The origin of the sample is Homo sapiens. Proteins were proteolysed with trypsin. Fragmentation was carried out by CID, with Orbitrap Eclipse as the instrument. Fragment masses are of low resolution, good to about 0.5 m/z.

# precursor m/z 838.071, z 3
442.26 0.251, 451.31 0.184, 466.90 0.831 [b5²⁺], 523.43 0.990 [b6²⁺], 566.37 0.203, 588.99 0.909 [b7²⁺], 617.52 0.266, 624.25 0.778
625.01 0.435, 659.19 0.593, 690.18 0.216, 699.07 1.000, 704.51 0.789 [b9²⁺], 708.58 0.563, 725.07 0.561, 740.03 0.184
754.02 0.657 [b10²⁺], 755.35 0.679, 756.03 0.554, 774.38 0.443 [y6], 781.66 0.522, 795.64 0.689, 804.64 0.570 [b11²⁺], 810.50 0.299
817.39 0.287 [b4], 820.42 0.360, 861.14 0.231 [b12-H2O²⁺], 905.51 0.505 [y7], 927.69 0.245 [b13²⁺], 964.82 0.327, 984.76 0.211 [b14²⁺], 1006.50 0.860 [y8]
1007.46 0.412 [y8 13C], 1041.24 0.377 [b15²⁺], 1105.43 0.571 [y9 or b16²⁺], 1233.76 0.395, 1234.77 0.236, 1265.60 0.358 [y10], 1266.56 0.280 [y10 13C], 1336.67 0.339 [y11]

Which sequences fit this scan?
1. [TMTpro]-DIFHDLMAC[Carbamidomethyl]VTMDNLQER (almost certain, 99%)

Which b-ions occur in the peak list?
b4, b5, b6, b7, b9, b10, b11, b13, b14 and b15.